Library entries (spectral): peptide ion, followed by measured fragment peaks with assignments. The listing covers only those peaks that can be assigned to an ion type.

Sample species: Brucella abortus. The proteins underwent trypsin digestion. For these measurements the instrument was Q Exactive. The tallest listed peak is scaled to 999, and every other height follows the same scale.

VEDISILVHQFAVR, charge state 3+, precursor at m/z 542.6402
175.119|217 y1
201.123|999 a2
229.119|417 b2
344.148|129 b3
620.353|223 y5
757.411|629 y6
856.474|529 y7
969.555|480 y8
How sure: 0.99

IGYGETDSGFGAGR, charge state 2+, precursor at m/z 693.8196
136.076|999 imm(Y)
143.119|43 a2
171.115|72 b2
175.120|225 y1
187.073|63 internal GE
193.098|191 internal GY-28
221.093|147 internal GY
278.114|55 internal GYG
303.178|56 y3
360.202|150 y4
507.269|77 y5
518.227|49 y11-18^2
564.292|235 y6
651.321|578 y7
766.348|407 y8
867.397|698 y9
996.440|302 y10
1053.464|917 y11
1216.528|147 y12
1273.543|437 y13
How sure: 0.99